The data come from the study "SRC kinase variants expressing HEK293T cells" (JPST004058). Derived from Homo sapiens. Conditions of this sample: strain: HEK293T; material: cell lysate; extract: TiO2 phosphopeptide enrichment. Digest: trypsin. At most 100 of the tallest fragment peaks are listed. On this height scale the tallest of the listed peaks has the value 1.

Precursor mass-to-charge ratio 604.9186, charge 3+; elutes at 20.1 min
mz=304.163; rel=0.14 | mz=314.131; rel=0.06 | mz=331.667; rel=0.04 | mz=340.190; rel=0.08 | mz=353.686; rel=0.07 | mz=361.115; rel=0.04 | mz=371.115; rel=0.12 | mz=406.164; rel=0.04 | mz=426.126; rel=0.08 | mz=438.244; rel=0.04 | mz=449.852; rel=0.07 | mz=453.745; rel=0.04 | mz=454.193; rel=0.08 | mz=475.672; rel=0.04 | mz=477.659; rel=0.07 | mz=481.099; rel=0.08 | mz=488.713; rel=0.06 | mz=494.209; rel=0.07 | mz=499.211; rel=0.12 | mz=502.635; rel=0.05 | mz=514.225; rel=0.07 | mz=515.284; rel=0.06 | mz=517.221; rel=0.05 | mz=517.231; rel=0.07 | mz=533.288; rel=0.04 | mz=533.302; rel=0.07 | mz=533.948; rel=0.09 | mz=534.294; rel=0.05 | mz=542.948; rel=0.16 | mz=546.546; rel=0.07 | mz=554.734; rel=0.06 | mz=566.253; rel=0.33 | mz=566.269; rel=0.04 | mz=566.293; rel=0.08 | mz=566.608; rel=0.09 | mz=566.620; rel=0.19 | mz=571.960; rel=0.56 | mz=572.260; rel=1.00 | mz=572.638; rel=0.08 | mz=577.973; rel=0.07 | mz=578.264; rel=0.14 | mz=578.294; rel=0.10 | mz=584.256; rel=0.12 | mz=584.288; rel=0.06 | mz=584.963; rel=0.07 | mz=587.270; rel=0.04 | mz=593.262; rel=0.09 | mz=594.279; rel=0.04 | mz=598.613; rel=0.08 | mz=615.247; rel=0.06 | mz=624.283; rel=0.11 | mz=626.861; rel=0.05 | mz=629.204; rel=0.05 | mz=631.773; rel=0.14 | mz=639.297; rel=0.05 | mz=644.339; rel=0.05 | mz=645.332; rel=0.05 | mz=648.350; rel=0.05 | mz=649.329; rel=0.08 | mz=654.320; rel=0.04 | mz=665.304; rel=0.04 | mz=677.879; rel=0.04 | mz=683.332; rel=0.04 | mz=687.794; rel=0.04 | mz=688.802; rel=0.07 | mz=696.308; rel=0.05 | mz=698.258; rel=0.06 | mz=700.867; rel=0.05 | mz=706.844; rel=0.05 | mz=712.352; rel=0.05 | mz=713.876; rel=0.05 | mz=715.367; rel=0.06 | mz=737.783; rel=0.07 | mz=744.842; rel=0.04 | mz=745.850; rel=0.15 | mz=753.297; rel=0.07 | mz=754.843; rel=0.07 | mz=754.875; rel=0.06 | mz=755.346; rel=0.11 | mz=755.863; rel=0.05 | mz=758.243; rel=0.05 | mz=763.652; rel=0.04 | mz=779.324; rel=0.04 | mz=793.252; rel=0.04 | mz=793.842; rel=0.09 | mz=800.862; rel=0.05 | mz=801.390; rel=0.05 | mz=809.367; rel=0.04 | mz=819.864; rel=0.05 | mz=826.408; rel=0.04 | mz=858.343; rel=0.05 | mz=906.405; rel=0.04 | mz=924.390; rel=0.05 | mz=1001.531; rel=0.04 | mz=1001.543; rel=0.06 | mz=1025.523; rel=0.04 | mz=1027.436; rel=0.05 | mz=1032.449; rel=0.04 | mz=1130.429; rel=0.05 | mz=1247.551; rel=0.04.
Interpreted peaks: 533.288 is y4, 331.667 is y5(2+), 906.405 is y7, 1130.429 is y9, 615.247 is y10(2+), 793.842 is y13(2+), 858.343 is y14(2+), 340.190 is b3, 584.256 is b5, 683.332 is b6, 515.284 is y4-H2O, 1032.449 is y9-H3PO4, 566.269 is y10-H3PO4(2+), 744.842 is y13-H3PO4(2+), 566.253 is b5-H2O, 665.304 is b6-H2O, 809.367 is b8-H3PO4, 924.390 is b9-H3PO4, 572.260 is prec-H3PO4(3+)
What it could be:
#1 PEIEDVGS(+79.97)DEEEEKK [confident, 99%]
Calculated monoisotopic mass: 1811.7350 Da; Cleavages seen: 8 of 14; Residues whose order the peaks leave open: E4-D5, G7-S8, D9-E10, E12-K15